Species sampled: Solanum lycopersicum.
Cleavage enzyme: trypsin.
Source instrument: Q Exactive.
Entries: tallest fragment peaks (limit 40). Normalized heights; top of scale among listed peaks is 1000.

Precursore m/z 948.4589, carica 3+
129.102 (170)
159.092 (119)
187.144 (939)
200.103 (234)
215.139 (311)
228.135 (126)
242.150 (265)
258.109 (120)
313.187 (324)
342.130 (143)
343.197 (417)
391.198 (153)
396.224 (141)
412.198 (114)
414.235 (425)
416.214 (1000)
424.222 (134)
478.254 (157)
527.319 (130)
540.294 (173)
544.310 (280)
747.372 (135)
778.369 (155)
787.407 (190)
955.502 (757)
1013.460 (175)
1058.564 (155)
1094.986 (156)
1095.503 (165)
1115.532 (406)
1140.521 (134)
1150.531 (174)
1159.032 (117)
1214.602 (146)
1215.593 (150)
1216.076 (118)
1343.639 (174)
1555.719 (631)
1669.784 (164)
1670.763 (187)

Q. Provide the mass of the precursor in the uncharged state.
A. Neutral mass = 3 × (m/z − 1.00728) = 2842.355 Da.

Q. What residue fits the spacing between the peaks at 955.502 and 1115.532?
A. The interval measures 160.030 and matches cysteine (C) with carbamidomethylation, residue mass 160.031.

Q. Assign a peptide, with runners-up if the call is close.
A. TLQALQYVQENPDEVC(+57.02)PAGWKPGDK
P(correct): 99%

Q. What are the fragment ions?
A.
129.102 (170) [y_1-H2O]
159.092 (119) [immonium W]
187.144 (939) [a_2]
200.103 (234) [int(QA)]
215.139 (311) [b_2]
228.135 (126) [int(VQ)]
242.150 (265) [int(LQ)]
258.109 (120) [int(QE)]
313.187 (324) [int(LQA)]
342.130 (143) [int(PDE)]
343.197 (417) [b_3]
391.198 (153) [int(QYV)]
396.224 (141) [b_4-H2O]
412.198 (114) [int(PAGW)]
414.235 (425) [b_4]
416.214 (1000) [y_4]
424.222 (134) [?]
478.254 (157) [y_9^2+]
527.319 (130) [b_5]
540.294 (173) [int(PAGWK)]
544.310 (280) [y_5]
747.372 (135) [?]
778.369 (155) [y_14^2+]
787.407 (190) [y_7]
955.502 (757) [y_9]
1013.460 (175) [y_18^2+]
1058.564 (155) [?]
1094.986 (156) [?]
1095.503 (165) [?]
1115.532 (406) [y_10]
1140.521 (134) [?]
1150.531 (174) [y_20-NH3^2+]
1159.032 (117) [y_20^2+]
1214.602 (146) [y_11]
1215.593 (150) [?]
1216.076 (118) [?]
1343.639 (174) [y_12]
1555.719 (631) [y_14]
1669.784 (164) [y_15]
1670.763 (187) [?]

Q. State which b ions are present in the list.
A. b2, b3, b4 and b5.